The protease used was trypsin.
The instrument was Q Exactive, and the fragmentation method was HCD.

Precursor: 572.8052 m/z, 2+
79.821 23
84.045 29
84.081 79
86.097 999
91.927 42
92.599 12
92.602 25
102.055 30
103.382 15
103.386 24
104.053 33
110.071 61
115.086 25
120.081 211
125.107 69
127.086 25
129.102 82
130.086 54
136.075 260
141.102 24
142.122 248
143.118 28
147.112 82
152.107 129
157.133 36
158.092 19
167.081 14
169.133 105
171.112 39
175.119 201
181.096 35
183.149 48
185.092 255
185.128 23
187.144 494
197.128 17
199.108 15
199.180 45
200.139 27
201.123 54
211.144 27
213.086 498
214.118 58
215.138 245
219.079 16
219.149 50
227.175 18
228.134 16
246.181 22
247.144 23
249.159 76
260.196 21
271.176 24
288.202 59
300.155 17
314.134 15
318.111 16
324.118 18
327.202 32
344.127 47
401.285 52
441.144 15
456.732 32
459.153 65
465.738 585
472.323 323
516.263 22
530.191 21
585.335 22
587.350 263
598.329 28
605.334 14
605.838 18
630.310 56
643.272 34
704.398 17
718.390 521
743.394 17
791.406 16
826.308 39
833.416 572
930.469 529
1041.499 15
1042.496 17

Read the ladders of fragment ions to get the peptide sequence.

The precursor ion at m/z 572.8052 carries charge 2+, so its neutral mass is 1143.596 Da.

y series | from C-terminus | start H2O + H+ (19.018):
y1 175.119: +156.101 = R
y2 288.202: +113.083 = L/I
y3 401.285: +113.083 = L/I
y4 472.323: +71.038 = A
y5 587.350: +115.027 = D
y6 718.390: +131.040 = M
y7 833.416: +115.026 = D
y8 930.469: +97.053 = P
Difference between MH+ and the last y ion: 214.13 = a gap consistent with L/I + T

Together the steps give <gap 214.13>PDMDALLR, with each open stretch written as its mass. Each L may be isoleucine.

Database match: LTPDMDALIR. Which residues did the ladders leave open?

The gap of 214.13 is LT, calculated 214.132.
Whole peptide: calculated 1143.596 Da, measured 1143.596.

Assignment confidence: confident
Fragment ions: 175.119: y1+ | 288.202: y2+ | 401.285: y3+ | 472.323: y4+ | 587.350: y5+ | 718.390: y6+ | 833.416: y7+ | 930.469: y8+ | 465.738: y8++ | 516.263: y9++ | 215.138: b2+ | 158.092: y1-NH3+ | 271.176: y2-NH3+ | 456.732: y8-H2O++ | 197.128: b2-H2O+ | 187.144: a2+ | 157.133: int AL-CO | 171.112: int TP-CO | 181.096: int TP-H2O | 185.092: int PD-CO | 185.128: int AL | 199.108: int TP | 199.180: int LI-CO | 213.086: int PD | 227.175: int LI | 300.155: int DAL | 314.134: int TPD | 318.111: int MDA | 344.127: int PDM | 459.153: int PDMD | 530.191: int PDMDA | 643.272: int PDMDAL | 86.097: L/I immonium | 104.053: M immonium